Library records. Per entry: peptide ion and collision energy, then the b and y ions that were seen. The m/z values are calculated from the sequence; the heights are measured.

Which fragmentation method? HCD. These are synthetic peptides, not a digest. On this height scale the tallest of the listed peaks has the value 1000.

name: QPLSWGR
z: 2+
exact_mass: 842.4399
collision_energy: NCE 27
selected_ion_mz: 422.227
mass: [175.119,232.140,253.130,309.672,339.203,358.198,418.220,505.252,618.336,669.336,715.389]
height: [117,441,11,36,7,53,498,815,1000,13,40]
annotation: ["y1","y2","y4^2","y5^2","b3","y6^2","y3","y4","y5","b6","y6"]

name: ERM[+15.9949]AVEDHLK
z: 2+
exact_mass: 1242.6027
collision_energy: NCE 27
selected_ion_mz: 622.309
mass: [147.113,260.197,286.151,397.256,492.714,512.283,549.256,557.787,732.334,847.361,984.420,1097.504]
height: [91,265,58,541,1000,99,746,417,177,556,183,63]
annotation: ["y1","y2","b2","y3","b8^2","y4","b9^2","y9^2","b6","b7","b8","b9"]

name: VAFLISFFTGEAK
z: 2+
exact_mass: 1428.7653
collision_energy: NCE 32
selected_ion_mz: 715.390
mass: [147.113,171.113,218.150,318.181,347.193,404.214,431.265,505.262,544.349,631.381,652.330,799.398,886.430,999.515,1112.599,1259.667,1330.704]
height: [26,215,89,648,28,112,219,167,32,12,212,501,1000,597,233,114,33]
annotation: ["y1","b2","y2","b3","y3","y4","b4","y5","b5","b6","y6","y7","y8","y9","y10","y11","y12"]

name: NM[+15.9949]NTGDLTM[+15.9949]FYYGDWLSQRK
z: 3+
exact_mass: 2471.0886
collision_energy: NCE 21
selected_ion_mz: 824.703
mass: [147.113,262.086,376.129,409.238,477.176,495.262,518.305,576.793,658.325,731.859,805.377,855.901,912.443,969.956,998.467,1048.991,1106.012,1152.580,1179.530]
height: [55,604,105,116,192,71,39,82,61,113,99,273,184,136,758,437,1000,71,63]
annotation: ["y1","b2","b3","y6^2","b4","y8^2","y4","y9^2","y10^2","y11^2","y12^2","y13^2","y14^2","y15^2","y16^2","y17^2","y18^2","y9","y19^2"]

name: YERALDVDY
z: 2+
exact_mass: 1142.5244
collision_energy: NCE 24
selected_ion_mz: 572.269
mass: [182.081,293.113,297.108,374.685,396.177,424.219,481.733,511.203,520.251,633.336,748.362,847.431,851.426,962.458,980.468]
height: [670,28,1000,24,18,48,234,12,9,49,153,716,20,613,14]
annotation: ["y1","b2","y2","b6^2","y3","b7^2","b8^2","y4","b4","b5","b6","b7","y7","b8","y8"]

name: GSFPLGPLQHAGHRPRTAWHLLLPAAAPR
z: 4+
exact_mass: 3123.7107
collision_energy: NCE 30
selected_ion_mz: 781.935
mass: [145.061,175.119,272.172,291.672,292.129,389.182,414.246,485.283,559.287,582.336,695.420,735.384,743.419,773.079,808.504,810.773,848.468,856.151,875.158,912.853,945.204,1272.198]
height: [19,51,18,266,39,78,54,72,40,691,114,47,30,46,116,74,66,332,655,292,1000,36]
annotation: ["b2","y1","y2","y6^2","b3","b4","y4","y5","b6","y6","y7","b20^3","y20^3","b21^3","y8","b22^3","b23^3","y23^3","y24^3","y25^3","y26^3","b23^2"]